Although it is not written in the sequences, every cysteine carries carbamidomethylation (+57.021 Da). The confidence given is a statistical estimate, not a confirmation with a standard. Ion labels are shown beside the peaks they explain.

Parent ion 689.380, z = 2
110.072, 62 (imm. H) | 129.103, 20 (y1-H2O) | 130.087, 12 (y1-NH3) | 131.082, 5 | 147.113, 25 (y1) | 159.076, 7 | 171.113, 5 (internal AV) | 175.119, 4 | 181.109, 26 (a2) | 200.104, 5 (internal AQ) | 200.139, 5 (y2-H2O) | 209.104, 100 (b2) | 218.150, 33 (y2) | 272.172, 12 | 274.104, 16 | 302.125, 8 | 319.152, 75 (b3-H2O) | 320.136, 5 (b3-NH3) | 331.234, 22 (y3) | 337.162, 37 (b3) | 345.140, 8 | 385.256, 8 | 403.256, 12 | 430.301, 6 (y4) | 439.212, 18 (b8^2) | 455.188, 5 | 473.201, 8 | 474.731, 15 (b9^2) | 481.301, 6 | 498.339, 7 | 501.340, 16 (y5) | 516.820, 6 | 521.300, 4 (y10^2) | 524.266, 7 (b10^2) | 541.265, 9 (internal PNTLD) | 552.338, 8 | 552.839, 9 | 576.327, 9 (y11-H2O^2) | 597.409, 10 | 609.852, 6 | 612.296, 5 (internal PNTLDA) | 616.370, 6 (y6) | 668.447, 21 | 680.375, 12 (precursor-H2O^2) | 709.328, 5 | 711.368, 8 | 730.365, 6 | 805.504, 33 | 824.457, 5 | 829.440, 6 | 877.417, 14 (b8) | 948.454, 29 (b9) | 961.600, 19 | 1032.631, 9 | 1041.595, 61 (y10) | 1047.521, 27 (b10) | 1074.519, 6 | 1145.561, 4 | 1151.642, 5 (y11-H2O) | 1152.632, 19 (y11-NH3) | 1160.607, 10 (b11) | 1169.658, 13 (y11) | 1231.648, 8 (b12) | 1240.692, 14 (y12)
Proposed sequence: HAQPNTLDAVLAK (prob. 99%)
PTMs: none | Monoisotopic mass: 1376.7412 Da | Share of listed intensity explained: 73% | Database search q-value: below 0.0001 | From protein: UDP-N-acetylglucosamine 1-carboxyvinyltransferase (murA, Q7N068) | Protein positions: 253-265 | Organism: Photorhabdus laumondii
Likely also present: MTAGGMVEEPISR, 2+, precursor 689.33. Ions: y1 (175.119) | y6 (730.365) | y7 (829.440) | y10 (1074.519) | y11 (1145.561)

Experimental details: The sample analysed here came from Photorhabdus laumondii. The digesting enzyme was trypsin. MS instrument: Q Exactive.